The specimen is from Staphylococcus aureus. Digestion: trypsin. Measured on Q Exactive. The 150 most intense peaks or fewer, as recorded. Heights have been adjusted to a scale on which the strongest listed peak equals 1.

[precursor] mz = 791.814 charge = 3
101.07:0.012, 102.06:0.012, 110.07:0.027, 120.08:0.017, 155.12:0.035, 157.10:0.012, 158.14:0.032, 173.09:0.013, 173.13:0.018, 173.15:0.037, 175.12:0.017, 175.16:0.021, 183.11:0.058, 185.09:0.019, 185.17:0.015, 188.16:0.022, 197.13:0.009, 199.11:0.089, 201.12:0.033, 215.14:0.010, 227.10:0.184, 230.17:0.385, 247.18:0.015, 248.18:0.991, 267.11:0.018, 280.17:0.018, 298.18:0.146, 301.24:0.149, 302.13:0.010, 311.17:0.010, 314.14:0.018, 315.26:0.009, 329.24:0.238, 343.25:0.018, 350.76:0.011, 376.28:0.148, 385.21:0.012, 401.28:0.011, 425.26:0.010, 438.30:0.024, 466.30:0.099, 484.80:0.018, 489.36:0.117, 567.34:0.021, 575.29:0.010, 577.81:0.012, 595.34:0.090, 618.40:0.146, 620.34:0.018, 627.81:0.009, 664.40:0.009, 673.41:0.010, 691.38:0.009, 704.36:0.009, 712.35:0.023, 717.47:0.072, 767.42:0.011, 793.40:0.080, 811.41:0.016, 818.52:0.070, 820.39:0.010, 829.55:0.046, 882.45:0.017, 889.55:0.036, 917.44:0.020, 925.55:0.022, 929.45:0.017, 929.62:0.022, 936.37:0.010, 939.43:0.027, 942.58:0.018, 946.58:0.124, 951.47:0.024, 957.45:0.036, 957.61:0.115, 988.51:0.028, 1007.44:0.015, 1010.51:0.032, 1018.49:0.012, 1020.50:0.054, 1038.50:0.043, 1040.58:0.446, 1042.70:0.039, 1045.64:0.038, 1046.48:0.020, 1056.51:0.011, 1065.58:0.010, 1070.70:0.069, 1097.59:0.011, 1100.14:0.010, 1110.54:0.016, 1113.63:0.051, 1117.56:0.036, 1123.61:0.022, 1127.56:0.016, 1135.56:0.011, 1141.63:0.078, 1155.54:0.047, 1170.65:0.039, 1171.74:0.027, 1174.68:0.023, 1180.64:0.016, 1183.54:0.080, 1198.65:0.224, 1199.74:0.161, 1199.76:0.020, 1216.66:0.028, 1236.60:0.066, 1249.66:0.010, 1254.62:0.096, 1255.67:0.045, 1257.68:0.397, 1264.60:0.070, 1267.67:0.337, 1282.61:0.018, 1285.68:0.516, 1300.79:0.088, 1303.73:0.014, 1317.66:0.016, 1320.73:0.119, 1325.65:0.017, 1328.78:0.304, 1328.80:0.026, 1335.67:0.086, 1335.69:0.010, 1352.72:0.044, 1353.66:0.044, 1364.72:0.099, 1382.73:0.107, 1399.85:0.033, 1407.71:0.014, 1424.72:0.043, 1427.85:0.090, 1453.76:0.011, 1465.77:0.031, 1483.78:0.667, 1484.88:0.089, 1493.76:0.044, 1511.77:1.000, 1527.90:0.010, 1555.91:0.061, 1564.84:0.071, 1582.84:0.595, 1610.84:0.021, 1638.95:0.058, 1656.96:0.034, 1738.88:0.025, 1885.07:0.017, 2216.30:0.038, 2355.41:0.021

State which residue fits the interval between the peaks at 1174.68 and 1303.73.
The residue matching the gap of 129.05 is glutamate (E), residue mass 129.04.

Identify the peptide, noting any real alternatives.
(tmt)-LK(tmt)EQLEEVGATVELK(tmt) [high]

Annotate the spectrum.
230.17,intact tag
1328.78,b7+
1199.74,b6+
376.28,y1+
618.40,y3+
946.58,y7+
489.36,y2+
957.61,b4+
1427.85,b8+
1484.88,b9+
1300.79,a7+
717.47,y4+
818.52,y5+
1070.70,b5+
1555.91,b10+
1638.95,b11-H2O+
829.55,b3+
1042.70,a5+
1045.64,y8+
889.55,y6+
1656.96,b11+
1399.85,a8+
1171.74,a6+
1174.68,y9+
929.62,a4+
343.25,b1+
1885.07,b13+
1303.73,y10+
102.06,immonium E
101.07,immonium Q
350.76,b2++
315.26,a1+

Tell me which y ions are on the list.
y1, y2, y3, y4, y5, y6, y7, y8, y9 and y10.

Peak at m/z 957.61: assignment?
The peak at m/z 957.61 belongs to b4+, i.e. the first 4 residues (LKEQ), charge 1+.

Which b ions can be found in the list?
b1, b2, b3, b4, b5, b6, b7, b8, b9, b10, b11 and b13.